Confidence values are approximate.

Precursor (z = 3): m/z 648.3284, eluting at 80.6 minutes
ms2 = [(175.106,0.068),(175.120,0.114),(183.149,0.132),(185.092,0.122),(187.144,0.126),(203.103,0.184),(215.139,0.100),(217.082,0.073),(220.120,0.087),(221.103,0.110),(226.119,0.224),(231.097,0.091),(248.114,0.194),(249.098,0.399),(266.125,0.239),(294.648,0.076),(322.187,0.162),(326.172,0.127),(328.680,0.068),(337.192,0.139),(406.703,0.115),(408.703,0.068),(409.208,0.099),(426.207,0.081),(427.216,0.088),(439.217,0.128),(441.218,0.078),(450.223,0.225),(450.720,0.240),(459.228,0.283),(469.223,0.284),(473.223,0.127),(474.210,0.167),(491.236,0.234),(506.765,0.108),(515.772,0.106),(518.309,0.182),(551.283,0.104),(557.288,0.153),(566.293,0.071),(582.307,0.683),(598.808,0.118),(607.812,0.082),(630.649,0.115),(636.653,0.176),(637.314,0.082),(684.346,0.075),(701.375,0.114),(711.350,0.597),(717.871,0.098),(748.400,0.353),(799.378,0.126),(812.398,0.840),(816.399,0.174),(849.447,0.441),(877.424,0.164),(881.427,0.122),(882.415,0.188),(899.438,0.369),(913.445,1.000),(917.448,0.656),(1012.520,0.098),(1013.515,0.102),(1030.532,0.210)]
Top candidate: QHPQPIDTLTTEIM(+15.99)FR [very high]
Modified residues: oxidation on M14; Chemical formula: C85H135N23O27S; Mass error: +0.8 ppm; Share of listed intensity explained: 83%; Backbone bonds with an ion: 13 of 15; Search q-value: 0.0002; Source protein: Uncharacterized protein (WBGene00104946, A0A8R1YFW3); Stretches of unproven order: Q1-H2, P3-Q4
Ion assignments: {"175.120": "y1", "185.092": "int. TT-H2O", "187.144": "int. TL-CO", "203.103": "int. TT", "215.139": "int. TL", "217.082": "int. DT", "226.119": "int. PQ", "231.097": "int. TE", "248.114": "b2-H2O", "249.098": "b2-NH3", "266.125": "b2", "294.648": "b5++", "322.187": "y2", "326.172": "int. PID", "406.703": "y6++", "408.703": "b7++", "427.216": "int. PIDT", "450.223": "b8-H2O++", "459.228": "b8++", "469.223": "y3", "473.223": "b4-H2O", "474.210": "b4-NH3", "491.236": "b4", "506.765": "b9-H2O++", "515.772": "b9++", "518.309": "y4-CH4SO", "551.283": "int. PQPID", "557.288": "b10-H2O++", "566.293": "b10++", "582.307": "y4", "607.812": "b11-H2O++", "684.346": "b6-NH3", "701.375": "b6", "711.350": "y5", "717.871": "y12-H2O++", "748.400": "y6-CH4SO", "799.378": "b7-NH3", "812.398": "y6", "816.399": "b7", "849.447": "y7-CH4SO", "899.438": "b8-H2O", "913.445": "y7", "917.448": "b8", "1012.520": "b9-H2O", "1013.515": "b9-NH3", "1030.532": "b9"}

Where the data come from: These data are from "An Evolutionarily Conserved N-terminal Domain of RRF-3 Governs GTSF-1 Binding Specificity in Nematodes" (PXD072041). The study's record names Caenorhabditis briggsae and Pristionchus pacificus. enzyme=trypsin. MS/MS on Q Exactive Plus, fragmentation by HCD.